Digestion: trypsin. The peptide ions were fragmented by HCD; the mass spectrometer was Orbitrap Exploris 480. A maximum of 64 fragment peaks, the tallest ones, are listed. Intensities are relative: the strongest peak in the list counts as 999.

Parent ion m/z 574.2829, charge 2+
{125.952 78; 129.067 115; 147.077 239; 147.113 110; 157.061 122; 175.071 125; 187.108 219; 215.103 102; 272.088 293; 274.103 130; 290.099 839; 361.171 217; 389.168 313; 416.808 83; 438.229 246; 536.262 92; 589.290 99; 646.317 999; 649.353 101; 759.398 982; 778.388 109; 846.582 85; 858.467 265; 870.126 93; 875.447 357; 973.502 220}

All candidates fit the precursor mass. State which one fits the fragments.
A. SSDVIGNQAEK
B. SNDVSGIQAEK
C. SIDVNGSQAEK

The peptide is SSDVIGNQAEK (A). Number of matched b and y ions: 9 for A, 1 for B and 1 for C.

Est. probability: 99%
Peaks accounted for: y6 646.317; y7 759.398; b3 290.099; b4 389.168; b3-H2O 272.088; y8 858.467; a2 147.077; y9 973.502; DV-CO internal 187.108; a4 361.171; b2 175.071; b2-H2O 157.061; y1 147.113; DV internal 215.103; y5 589.290